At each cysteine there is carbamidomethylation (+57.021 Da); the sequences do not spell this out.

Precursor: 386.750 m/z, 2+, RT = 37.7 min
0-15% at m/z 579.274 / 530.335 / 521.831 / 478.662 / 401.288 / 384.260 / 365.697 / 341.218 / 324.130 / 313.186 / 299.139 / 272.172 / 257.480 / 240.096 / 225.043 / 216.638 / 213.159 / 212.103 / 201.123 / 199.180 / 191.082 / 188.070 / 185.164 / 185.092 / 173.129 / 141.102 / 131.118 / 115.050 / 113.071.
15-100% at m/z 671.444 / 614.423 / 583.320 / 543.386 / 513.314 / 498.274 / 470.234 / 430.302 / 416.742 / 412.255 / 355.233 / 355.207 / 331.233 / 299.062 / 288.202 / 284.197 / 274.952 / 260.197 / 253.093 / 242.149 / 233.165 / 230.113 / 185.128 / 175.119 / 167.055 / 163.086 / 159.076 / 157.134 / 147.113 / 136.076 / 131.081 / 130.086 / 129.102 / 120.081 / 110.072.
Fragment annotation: y1 +K (147.11), y2 +I (260.20), y3 +A (331.23), y4 +V (430.30), y5 +L (543.39), y6 +A (614.42), y7 +G (671.44), b2 +TG (159.08), b3 +A (230.11), y1-H2O (129.10), y1-NH3 (130.09), b3-H2O (212.10), a2 (131.08), int(GAL) (242.15), int(ALV) (284.20), int(GALV) (341.22), int(ALVA) (355.23)
Ranking:
1. TGALVAIK [secure]
Modified residues: none; Calculated mass: 771.4854 Da; Matched intensity: 43%; Cleavages seen: 7 of 7; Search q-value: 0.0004; Protein's organism: Phaffia rhodozyma; Precursor neutral mass: 771.485 Da; Residues whose order the peaks leave open: none

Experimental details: The sample material stems from Phaffia rhodozyma. Sample details: strain: CBS 6938; genotype: wild type; material: cells; time: 12 h culture; extract: K-ε-GG ubiquitin remnant peptide enrichment. Proteolysis was carried out with trypsin. MS2 spectra: HCD, acquired on Q Exactive HF-X.